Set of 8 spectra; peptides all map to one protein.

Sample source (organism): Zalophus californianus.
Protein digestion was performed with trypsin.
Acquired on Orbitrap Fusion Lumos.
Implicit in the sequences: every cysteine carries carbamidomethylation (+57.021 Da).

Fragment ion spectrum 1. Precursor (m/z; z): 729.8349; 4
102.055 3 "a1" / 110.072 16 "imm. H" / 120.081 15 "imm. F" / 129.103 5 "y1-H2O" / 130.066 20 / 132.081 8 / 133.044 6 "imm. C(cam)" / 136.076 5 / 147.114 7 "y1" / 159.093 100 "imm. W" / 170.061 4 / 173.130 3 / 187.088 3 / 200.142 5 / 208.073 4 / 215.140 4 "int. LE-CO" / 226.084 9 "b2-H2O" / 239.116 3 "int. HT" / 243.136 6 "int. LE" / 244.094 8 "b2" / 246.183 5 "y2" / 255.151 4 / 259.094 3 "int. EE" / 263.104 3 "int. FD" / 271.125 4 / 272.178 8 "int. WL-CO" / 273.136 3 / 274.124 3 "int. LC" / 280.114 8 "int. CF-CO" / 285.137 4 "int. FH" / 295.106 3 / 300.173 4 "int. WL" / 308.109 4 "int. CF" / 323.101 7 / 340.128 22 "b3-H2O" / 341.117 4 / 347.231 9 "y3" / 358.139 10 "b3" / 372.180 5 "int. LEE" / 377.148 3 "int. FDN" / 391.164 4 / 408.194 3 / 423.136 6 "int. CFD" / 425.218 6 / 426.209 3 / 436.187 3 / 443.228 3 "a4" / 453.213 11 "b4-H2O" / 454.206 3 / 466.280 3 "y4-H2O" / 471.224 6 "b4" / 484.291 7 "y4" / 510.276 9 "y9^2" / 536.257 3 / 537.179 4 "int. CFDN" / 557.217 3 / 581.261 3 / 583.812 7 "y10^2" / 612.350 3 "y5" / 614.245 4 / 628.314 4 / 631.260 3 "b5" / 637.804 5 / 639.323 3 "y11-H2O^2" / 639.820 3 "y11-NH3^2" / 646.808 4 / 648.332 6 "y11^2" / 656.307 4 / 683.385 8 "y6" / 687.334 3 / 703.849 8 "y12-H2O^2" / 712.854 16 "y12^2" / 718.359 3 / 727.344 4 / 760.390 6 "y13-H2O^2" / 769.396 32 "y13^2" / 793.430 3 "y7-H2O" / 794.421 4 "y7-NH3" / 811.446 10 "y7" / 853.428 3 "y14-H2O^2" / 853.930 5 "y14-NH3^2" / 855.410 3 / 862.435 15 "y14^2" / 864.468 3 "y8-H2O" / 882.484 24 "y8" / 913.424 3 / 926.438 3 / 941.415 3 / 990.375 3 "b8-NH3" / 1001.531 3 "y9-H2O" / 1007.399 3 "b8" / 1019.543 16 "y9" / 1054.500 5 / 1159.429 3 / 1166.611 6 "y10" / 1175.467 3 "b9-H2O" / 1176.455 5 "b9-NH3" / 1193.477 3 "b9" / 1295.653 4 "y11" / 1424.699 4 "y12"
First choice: ENNLCFDNWWLEEFHAQAQHTVK
Certainty: 99%

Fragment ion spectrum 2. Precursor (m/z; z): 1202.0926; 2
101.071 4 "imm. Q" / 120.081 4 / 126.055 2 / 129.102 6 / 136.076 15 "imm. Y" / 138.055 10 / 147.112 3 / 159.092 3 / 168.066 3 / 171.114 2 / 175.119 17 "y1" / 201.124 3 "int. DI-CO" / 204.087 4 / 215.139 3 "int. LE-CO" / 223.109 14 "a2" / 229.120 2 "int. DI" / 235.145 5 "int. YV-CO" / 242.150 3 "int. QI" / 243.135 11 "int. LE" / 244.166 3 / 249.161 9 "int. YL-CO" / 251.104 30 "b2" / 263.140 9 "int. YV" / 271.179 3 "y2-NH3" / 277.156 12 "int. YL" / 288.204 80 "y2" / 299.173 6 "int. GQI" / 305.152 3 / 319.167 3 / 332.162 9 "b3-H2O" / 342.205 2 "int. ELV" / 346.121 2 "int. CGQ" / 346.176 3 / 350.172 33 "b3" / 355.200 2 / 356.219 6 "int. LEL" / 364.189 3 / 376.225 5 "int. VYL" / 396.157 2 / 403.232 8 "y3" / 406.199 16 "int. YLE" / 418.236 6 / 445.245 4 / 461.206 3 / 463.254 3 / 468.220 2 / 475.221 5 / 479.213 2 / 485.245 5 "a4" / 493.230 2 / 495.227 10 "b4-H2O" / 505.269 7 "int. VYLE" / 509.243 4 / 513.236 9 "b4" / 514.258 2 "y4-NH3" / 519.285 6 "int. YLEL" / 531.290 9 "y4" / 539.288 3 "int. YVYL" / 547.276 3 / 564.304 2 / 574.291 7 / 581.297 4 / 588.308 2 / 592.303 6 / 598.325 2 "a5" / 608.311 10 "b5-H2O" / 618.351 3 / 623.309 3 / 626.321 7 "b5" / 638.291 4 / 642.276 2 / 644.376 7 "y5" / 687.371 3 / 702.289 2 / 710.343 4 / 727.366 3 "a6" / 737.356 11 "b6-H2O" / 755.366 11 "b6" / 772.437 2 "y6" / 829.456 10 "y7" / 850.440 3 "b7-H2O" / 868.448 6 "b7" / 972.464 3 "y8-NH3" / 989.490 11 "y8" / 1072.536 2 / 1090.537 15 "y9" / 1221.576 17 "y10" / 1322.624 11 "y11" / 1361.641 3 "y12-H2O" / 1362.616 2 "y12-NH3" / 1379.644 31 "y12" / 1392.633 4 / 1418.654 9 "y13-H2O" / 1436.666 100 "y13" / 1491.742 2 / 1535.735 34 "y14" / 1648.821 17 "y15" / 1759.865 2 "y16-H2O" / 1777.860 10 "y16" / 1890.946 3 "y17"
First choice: SYVYLELVGGTMTCGQIQDIR
Certainty: 99%

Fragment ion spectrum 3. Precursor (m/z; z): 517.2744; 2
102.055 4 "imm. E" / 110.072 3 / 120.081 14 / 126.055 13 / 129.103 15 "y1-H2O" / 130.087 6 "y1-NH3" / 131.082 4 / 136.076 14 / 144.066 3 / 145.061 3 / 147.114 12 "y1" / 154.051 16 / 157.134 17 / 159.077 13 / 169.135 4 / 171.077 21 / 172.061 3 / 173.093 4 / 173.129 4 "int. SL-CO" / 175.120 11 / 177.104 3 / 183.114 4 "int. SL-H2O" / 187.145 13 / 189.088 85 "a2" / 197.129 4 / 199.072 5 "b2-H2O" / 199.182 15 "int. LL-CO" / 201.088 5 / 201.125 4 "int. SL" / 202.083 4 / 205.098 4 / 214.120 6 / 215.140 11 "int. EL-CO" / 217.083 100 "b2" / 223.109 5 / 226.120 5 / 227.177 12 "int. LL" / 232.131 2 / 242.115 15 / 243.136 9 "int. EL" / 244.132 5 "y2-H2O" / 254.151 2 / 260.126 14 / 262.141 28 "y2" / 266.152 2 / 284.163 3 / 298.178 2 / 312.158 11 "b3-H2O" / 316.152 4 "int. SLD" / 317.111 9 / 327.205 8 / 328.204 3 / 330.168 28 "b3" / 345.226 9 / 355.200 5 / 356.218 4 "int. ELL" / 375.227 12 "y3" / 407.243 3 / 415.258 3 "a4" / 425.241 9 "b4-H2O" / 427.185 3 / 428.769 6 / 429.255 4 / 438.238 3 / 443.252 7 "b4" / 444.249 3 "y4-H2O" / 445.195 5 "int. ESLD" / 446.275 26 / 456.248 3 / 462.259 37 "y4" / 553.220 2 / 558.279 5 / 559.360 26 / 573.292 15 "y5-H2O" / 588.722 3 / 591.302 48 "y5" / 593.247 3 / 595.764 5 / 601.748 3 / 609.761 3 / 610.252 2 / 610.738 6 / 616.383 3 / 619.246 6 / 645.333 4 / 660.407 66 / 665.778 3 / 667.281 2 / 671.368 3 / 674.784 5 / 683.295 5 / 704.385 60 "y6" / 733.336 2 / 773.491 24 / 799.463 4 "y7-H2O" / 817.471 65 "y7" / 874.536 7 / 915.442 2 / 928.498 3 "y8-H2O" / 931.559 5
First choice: SELLESLDK
Certainty: 99%

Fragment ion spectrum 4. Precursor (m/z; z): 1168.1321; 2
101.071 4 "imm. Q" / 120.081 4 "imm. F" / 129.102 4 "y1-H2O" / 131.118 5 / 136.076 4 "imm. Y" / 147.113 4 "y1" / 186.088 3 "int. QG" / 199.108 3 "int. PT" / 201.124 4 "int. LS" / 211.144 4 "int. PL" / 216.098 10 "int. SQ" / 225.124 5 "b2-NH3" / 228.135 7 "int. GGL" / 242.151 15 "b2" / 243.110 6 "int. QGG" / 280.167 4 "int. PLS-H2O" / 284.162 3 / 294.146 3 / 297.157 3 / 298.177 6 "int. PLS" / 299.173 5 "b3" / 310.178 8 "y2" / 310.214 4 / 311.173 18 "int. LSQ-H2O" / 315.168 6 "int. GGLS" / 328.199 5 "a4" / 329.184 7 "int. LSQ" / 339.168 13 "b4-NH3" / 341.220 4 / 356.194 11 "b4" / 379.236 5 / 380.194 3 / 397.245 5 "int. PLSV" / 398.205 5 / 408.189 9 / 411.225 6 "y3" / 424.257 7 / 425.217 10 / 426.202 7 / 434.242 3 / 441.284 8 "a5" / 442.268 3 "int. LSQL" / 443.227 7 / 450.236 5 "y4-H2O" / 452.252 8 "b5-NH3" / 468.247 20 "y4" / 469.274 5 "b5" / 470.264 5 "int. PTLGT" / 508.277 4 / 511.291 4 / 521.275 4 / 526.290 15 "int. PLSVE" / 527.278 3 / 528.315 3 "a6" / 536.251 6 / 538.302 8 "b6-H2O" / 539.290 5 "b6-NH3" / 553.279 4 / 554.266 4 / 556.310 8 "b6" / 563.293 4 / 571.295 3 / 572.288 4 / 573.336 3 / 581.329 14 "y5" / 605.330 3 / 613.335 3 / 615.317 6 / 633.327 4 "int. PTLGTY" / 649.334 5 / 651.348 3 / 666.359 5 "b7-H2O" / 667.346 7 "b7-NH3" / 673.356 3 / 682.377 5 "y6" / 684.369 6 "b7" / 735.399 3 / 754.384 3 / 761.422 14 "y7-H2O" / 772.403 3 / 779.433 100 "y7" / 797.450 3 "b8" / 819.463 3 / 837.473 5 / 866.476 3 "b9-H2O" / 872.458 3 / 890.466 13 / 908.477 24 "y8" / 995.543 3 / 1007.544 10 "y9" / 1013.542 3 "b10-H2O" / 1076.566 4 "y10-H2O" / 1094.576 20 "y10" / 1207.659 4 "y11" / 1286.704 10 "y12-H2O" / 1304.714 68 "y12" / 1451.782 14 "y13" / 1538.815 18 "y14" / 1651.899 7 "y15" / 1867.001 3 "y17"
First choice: LQGGLSQLSFPLSVEPTLGTYK
Certainty: 99%

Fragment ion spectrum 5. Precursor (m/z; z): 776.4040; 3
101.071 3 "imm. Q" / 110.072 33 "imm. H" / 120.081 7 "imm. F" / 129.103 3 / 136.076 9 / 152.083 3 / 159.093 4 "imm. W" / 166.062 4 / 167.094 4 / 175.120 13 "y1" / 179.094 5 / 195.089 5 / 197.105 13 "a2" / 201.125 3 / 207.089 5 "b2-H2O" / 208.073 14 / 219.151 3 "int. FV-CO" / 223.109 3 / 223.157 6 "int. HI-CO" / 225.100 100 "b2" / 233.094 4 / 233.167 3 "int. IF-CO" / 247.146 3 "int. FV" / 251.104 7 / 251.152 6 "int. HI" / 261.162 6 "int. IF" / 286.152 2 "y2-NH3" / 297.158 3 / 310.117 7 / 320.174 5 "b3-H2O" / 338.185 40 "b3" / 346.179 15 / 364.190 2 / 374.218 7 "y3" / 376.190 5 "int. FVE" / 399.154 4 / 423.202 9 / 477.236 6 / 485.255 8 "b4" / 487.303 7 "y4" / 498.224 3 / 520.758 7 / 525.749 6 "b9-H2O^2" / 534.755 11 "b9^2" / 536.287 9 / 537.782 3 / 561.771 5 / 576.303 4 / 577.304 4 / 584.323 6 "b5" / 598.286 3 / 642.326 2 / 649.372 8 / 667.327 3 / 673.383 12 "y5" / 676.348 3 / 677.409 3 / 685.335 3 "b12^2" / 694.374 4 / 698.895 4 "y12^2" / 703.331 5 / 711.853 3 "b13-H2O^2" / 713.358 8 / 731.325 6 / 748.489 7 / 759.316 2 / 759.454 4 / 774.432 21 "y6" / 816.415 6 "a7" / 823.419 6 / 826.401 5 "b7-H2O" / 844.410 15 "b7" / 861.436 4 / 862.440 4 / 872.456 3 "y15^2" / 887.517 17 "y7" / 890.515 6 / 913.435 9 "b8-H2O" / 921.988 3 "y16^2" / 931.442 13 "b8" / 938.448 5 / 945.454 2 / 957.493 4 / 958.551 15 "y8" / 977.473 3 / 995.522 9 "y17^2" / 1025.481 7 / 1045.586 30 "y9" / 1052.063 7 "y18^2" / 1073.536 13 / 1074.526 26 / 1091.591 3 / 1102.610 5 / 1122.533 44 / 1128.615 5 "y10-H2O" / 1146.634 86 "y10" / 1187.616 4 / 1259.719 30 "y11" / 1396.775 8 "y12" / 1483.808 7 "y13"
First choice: SHIFVEMSHITSALTWLAQR
Certainty: 99%
Likely also present: DGHIILQLNSIPSDEFLCVR/3 at m/z 776.07, with b3 = 310.117; b4 = 423.202; b5 = 536.287; b6 = 649.372; y5 = 694.374; y6 = 823.419; b8 = 890.515; y7 = 938.448; y8 = 1025.481; b10 = 1091.591; y9 = 1122.533

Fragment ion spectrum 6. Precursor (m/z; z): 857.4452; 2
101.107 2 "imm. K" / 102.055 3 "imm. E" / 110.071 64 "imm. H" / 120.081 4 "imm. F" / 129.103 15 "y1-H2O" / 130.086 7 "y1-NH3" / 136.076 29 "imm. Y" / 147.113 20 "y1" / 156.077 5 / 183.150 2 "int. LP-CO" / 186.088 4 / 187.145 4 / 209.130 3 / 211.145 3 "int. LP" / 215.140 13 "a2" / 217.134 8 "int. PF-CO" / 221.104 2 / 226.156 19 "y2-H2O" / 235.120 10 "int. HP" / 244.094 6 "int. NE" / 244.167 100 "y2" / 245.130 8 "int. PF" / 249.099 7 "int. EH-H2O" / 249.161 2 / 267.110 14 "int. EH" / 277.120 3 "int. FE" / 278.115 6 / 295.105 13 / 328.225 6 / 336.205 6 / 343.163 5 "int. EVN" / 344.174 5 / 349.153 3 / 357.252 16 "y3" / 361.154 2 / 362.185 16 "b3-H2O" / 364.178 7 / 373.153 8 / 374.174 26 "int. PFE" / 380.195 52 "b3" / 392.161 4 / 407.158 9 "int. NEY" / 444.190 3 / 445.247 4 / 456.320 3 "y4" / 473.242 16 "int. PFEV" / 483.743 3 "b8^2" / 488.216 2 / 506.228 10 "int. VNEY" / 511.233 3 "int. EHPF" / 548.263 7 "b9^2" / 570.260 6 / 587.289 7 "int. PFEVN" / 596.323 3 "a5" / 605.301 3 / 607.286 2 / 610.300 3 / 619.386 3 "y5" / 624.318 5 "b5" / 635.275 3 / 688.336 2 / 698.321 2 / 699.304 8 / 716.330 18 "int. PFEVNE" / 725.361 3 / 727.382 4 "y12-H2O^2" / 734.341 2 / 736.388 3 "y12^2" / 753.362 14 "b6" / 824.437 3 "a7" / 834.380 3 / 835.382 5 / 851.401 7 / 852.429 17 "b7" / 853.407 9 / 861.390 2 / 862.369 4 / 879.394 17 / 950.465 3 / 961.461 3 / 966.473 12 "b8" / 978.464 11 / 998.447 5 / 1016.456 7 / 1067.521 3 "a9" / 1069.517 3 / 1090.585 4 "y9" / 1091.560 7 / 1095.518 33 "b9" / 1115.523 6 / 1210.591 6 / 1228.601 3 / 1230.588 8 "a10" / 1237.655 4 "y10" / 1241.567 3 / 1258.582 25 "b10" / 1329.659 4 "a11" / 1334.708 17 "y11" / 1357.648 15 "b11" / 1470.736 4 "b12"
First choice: IEHPFEVNEYVLPK
Certainty: 99%

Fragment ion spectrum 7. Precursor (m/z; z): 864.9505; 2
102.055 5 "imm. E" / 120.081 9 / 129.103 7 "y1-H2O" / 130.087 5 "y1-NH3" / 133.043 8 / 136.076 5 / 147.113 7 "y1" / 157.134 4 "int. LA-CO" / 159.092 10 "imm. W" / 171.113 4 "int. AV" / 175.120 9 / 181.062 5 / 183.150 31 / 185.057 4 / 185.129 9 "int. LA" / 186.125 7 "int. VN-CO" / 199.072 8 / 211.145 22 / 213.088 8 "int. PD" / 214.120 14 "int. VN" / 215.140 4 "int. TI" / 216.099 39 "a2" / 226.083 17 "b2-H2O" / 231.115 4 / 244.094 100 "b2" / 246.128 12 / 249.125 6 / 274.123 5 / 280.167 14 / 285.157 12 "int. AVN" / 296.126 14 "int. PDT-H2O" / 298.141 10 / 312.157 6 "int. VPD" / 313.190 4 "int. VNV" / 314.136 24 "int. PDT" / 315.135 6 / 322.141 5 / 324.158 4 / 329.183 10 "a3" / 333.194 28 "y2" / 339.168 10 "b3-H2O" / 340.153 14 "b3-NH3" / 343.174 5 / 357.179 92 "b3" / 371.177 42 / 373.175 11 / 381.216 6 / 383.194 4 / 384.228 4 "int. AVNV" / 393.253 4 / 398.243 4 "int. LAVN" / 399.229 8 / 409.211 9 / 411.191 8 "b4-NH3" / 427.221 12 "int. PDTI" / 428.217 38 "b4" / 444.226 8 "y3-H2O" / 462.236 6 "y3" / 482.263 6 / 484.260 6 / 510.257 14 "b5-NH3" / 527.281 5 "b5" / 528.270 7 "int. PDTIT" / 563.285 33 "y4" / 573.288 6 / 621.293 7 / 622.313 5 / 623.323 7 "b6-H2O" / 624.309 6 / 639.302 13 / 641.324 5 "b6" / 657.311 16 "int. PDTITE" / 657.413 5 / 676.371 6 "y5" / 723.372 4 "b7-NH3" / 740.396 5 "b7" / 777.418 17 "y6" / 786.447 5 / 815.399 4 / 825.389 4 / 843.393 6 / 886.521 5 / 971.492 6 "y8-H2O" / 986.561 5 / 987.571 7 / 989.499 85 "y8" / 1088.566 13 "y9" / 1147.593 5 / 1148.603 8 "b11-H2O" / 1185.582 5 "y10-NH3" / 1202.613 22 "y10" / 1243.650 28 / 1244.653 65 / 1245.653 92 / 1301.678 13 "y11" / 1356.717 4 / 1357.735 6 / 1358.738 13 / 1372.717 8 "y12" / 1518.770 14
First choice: NELAVNVPDTITEWK
Certainty: 90%

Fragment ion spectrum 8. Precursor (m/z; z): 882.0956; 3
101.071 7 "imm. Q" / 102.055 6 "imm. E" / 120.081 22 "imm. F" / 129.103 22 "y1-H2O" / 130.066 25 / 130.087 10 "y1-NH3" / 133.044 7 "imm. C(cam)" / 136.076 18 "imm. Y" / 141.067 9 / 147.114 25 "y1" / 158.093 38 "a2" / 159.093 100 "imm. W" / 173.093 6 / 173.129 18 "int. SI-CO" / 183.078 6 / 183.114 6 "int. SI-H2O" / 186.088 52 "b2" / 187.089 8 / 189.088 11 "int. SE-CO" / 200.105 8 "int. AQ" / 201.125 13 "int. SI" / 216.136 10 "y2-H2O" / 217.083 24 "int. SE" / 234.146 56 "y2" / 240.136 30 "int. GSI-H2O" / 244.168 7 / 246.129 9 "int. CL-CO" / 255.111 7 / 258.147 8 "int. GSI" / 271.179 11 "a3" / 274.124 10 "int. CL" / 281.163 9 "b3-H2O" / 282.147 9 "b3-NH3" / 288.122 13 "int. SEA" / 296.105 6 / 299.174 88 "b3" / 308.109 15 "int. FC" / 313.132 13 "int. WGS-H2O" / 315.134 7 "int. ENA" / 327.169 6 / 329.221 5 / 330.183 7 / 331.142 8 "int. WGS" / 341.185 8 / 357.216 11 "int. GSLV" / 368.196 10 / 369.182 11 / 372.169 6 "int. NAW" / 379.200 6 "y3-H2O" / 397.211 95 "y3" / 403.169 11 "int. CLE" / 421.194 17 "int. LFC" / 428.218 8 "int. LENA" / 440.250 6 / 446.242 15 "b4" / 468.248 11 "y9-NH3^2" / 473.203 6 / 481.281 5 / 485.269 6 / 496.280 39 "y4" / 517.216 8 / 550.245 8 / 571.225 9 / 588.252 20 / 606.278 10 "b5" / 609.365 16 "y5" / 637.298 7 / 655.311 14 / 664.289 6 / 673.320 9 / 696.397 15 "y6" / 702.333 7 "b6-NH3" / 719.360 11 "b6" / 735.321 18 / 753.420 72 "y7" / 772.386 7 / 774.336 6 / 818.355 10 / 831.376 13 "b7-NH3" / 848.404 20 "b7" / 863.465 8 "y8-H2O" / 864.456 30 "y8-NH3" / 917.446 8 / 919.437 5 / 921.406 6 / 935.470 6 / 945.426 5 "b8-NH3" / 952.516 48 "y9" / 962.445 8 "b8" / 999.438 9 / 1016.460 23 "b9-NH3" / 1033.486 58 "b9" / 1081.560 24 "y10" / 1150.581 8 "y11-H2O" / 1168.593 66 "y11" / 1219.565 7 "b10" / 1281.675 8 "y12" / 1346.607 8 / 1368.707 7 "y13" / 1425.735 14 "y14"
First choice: NALFCLENAWGSISEAQGSLVYSK
Certainty: 99%

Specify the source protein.
Pregnancy zone protein-like isoform X1 (LOC113922136, A0A6J2D000).

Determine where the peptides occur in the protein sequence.
LQGGLSQLSFPLSVEPTLGTYK (180-201), IEHPFEVNEYVLPK (212-225), ENNLCFDNWWLEEFHAQAQHTVK (425-447), SYVYLELVGGTMTCGQIQDIR (455-475), NELAVNVPDTITEWK (754-768), SHIFVEMSHITSALTWLAQR (1056-1075), NALFCLENAWGSISEAQGSLVYSK (1125-1148), SELLESLDK (1165-1173).

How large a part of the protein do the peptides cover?
148 of its 1478 residues (10%).